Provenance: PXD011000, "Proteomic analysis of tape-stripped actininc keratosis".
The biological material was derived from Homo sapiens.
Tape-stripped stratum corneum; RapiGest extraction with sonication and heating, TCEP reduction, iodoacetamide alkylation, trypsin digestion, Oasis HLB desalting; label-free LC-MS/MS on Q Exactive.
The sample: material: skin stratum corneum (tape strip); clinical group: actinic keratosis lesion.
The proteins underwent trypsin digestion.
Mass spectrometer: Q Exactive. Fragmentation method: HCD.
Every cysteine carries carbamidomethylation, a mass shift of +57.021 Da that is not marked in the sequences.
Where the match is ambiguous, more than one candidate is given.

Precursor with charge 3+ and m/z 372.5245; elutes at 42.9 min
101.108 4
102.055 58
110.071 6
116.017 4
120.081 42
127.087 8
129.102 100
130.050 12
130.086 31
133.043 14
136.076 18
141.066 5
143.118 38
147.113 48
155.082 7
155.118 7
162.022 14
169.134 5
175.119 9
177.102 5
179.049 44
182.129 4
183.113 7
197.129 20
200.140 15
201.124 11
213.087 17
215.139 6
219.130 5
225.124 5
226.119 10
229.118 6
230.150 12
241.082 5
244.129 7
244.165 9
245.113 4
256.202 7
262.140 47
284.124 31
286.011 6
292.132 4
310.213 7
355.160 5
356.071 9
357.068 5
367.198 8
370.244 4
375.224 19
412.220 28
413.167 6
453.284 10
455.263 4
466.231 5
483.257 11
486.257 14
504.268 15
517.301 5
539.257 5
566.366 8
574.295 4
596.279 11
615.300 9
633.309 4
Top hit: KAPDAEELDK (prob. 99%)
Molecular formula: C47H78N12O19
Precursor error: +0.9 ppm
Bond coverage: 7 of 9
Protein: Carboxypeptidase A4 (CPA4, Q9UI42)
Protein positions: 324-333
Order not shown by the fragments: K1-A2, P3-D4
Peak labels: [(101.108, "a1"), (102.055, "Imm-E"), (129.102, "y1-H2O"), (130.086, "y1-NH3"), (147.113, "y1"), (182.129, "b2-H2O"), (183.113, "b2-NH3"), (200.140, "b2"), (244.129, "y2-H2O"), (245.113, "y2-NH3"), (262.140, "y2"), (284.124, "int APD"), (355.160, "int APDA"), (375.224, "y3"), (412.220, "b4"), (413.167, "int PDAE"), (455.263, "a5"), (466.231, "b5-NH3"), (483.257, "b5"), (486.257, "y4-H2O"), (504.268, "y4"), (615.300, "y5-H2O"), (633.309, "y5")]